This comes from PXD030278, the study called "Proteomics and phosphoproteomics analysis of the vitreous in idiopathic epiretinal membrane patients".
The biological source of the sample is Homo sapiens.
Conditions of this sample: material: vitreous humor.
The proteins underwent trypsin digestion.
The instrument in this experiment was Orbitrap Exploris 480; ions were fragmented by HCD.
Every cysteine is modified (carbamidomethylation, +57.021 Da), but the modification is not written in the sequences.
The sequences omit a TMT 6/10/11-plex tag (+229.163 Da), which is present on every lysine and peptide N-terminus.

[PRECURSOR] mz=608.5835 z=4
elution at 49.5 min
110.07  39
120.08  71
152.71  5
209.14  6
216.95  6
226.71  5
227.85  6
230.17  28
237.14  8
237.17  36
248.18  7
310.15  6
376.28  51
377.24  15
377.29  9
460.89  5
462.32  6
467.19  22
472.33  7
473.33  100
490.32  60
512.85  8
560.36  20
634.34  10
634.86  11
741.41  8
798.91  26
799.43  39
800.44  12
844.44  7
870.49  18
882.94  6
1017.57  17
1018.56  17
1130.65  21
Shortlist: {"FLPPDAFIHVDDFQSPK": "99%"}
Mods: only the fixed ones | Chemical formula: C110[13C]8H173N23[15N]2O30 | Explained intensity: 79% | Cleavages seen: 11 of 16 | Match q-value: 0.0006 | Residues the ladder does not order: P3-A6, V10-D11, F13-Q14
Peak identities: 473.33 (y2), 120.08 (Imm-F), 490.32 (b2), 376.28 (y1), 110.07 (Imm-H), 237.17 (y2^2), 230.17 (tag ion), 798.91 (b12^2), 467.19 (internal-HVDD), 1130.65 (b8), 560.36 (y3), 870.49 (b6), 1018.56 (b7 isotope), 1017.57 (b7), 377.24 (b1), 634.34 (b9^2), 741.41 (b11^2), 462.32 (a2)